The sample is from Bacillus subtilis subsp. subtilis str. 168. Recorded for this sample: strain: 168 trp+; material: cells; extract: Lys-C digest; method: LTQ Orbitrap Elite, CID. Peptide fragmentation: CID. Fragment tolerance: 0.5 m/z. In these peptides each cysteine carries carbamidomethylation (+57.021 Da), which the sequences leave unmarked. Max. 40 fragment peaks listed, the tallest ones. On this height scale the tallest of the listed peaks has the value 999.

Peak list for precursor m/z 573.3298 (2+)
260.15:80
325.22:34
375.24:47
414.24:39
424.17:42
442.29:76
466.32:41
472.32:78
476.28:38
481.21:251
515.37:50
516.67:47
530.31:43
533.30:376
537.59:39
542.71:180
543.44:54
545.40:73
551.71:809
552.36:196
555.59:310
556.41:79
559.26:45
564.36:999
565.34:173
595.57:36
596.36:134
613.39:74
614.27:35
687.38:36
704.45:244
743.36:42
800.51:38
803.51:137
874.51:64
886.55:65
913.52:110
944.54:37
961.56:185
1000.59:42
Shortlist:
* LASAVK[+43.0058]GTDLK - 90%
PTMs: carbamylation on K6
Elemental formula: C49H88N14O17
Calculated mass: 1144.6452 Da
Precursor mass error: -0.1 ppm
Share of listed intensity explained: 55%
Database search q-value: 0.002
Marked peaks: {"precursor-H2O²⁺": 564.36, "y(5)": 533.30, "y(9)²⁺": 481.21, "y(6)": 704.45, "y(9)": 961.56, "y(7)": 803.51, "b(6)-NH3": 596.36, "y(2)": 260.15, "b(5)": 442.29, "b(6)": 613.39, "b(9)": 886.55, "y(8)": 874.51, "y(5)-H2O": 515.37, "y(3)": 375.24, "a(5)": 414.24, "y(4)": 476.28, "y(9)-NH3": 944.54, "y(6)-NH3": 687.38, "b(6) iso1": 614.27, "b(4)-H2O": 325.22}